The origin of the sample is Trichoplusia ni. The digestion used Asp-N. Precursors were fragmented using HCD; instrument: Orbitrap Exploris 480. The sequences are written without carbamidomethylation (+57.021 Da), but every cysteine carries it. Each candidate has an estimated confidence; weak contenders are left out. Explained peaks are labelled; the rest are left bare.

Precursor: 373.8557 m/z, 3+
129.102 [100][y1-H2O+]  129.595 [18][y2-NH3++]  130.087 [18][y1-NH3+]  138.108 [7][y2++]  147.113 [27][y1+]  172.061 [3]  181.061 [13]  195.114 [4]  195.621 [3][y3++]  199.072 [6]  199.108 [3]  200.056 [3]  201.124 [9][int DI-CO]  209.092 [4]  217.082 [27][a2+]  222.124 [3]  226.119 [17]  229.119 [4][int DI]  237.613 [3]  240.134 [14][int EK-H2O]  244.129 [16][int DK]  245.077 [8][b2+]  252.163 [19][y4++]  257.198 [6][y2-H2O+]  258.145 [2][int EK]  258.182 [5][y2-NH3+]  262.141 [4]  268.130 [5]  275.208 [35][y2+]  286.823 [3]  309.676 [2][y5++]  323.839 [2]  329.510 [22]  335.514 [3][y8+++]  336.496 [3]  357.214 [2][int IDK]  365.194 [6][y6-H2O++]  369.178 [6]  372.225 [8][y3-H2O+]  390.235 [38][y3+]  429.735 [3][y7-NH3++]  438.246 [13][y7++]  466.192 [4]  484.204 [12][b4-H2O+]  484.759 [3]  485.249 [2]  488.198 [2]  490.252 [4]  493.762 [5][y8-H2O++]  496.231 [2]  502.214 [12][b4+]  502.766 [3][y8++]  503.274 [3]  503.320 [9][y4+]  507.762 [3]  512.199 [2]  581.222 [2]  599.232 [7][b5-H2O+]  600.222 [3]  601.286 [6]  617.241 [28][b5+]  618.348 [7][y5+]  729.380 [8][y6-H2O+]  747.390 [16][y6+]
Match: DEKEDIDKK
Certainty: 0.99
Could also be: none close
Chemical formula: C46H78N12O20
Calculated mass: 1118.5455 Da
Precursor error: -0.2 ppm
Backbone bonds with an ion: 8 of 8
Protein match: Chromodomain-helicase-DNA-binding protein Mi-2 homolog isoform X1 (LOC113504594, A0A7E5WPT3)
Measured neutral mass: 1118.545 Da
Residues the ladder does not order: none